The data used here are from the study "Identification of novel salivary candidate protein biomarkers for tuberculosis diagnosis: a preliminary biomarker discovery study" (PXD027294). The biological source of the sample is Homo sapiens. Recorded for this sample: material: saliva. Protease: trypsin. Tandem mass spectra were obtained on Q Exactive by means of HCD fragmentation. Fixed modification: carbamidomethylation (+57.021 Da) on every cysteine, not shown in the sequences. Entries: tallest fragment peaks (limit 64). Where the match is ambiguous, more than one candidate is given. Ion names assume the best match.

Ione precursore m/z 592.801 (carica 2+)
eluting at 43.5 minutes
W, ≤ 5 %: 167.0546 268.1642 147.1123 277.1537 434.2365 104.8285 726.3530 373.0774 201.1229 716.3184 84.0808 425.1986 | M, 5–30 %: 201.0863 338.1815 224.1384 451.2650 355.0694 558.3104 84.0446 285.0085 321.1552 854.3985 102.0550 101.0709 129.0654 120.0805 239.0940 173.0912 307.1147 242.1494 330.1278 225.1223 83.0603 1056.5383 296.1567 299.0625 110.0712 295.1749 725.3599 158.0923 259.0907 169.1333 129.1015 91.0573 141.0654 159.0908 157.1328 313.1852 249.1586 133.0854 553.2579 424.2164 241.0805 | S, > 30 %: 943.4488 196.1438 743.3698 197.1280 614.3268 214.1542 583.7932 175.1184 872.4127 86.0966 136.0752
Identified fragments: y1 +R (175.1184); y2 +Y (338.1815); y3 +L (451.2650); y4 +Y (614.3268); y5 +E (743.3698); y6 +E (872.4127); y7 +A (943.4488); y8 +L (1056.5383); b2 +QL (242.1494); b3 +A (313.1852); y1-NH3 (158.0923); y2-NH3 (321.1552); y3-NH3 (434.2365); y5-H2O (725.3599); y6-H2O (854.3985); b2-H2O (224.1384); b2-NH3 (225.1223); b3-H2O (295.1749); b3-NH3 (296.1567); b4-H2O (424.2164); b4-NH3 (425.1986); b5-H2O (553.2579); b6-H2O (716.3184); a1 (101.0709); a2 (214.1542); prec-H2O++ (583.7932); internal AE-CO (173.0912); internal AE (201.0863); internal EE-H2O (241.0805); internal YL-CO (249.1586); internal EE (259.0907); internal YL (277.1537); internal AEE (330.1278); imm(E-H2O) (84.0446); imm(L/I) (86.0966); imm(E) (102.0550); imm(Y) (136.0752)
ID: QLAEEYLYR, 0.99
Chemical formula: C54H81N13O17; Calculated mass: 1183.5873 Da; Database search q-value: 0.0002; From protein: Matrix metalloproteinase-9 (MMP9, P14780); Position in protein: 43-51; Organism: Homo sapiens; Neutral mass: 1183.587 Da